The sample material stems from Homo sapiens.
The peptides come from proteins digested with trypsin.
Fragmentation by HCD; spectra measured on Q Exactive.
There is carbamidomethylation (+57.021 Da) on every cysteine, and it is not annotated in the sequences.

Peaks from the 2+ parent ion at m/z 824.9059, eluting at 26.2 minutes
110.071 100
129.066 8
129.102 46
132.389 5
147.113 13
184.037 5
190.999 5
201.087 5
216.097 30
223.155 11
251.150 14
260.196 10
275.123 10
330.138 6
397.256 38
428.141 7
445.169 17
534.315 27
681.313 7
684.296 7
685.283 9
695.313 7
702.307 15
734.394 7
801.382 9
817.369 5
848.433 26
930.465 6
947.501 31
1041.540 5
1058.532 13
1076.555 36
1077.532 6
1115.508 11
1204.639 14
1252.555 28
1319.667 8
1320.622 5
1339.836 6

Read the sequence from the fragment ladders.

Precursor record: m/z 824.9059 | charge 2+ | neutral mass 1647.797 Da.

From a start of water plus a proton (19.018), the y ions read from the C-terminal end:
y1 147.113: +128.095 = K
y2 260.196: +113.083 = L/I
y3 397.256: +137.060 = H
y4 534.315: +137.059 = H
y6 734.394: +200.079 = a gap that may be A + E (this step gives no order)
y7 848.433: +114.039 = N
y8 947.501: +99.068 = V
y9 1076.555: +129.054 = E
y10 1204.639: +128.084 = K
y11 1319.667: +115.028 = D
Last y -> MH+ (whole peptide): 329.14 = a gap, left open

The b series is read from the N-terminus and starts from a proton (1.007):
b2 216.097: +215.090 = a gap that may be N + T, or Q + S (this step gives no order)
b3 330.138: +114.041 = N
b4 445.169: +115.031 = D
b6 702.307: +257.138 = a gap that may be E + K, or R + T (this step gives no order)
b7 801.382: +99.075 = V
b ion 1115.508: +314.126 = a gap that may be Q + W (this step gives no order)
b ion 1252.555: +137.047 = H
Step from the last b ion to MH+ less water: 378.24 = a gap, left open

These steps get as far as <gap 215.090>NDKEVN<gap 200.079>HHLK, leaving the gaps open. I and L are not distinguished.

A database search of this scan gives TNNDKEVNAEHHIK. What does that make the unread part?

TN weighs 215.091, for the gap of 215.090.
AE weighs 200.080, for the gap of 200.079.
The whole peptide comes to 1647.796 Da, against 1647.797 measured.

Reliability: 0.99
Annotation: 110.071 [imm H] | 129.102 [y1-H2O] | 147.113 [y1] | 201.087 [int. AE] | 216.097 [b2] | 223.155 [int. HI-CO] | 251.150 [int. HI] | 260.196 [y2] | 275.123 [int. HH] | 330.138 [b3] | 397.256 [y3] | 428.141 [b4-NH3] | 445.169 [b4] | 534.315 [y4] | 684.296 [b6-H2O] | 685.283 [b6-NH3] | 695.313 [b12(2+)] | 702.307 [b6] | 734.394 [y6] | 801.382 [b7] | 848.433 [y7] | 930.465 [y8-NH3] | 947.501 [y8] | 1058.532 [y9-H2O] | 1076.555 [y9] | 1115.508 [b10] | 1204.639 [y10] | 1252.555 [b11] | 1319.667 [y11]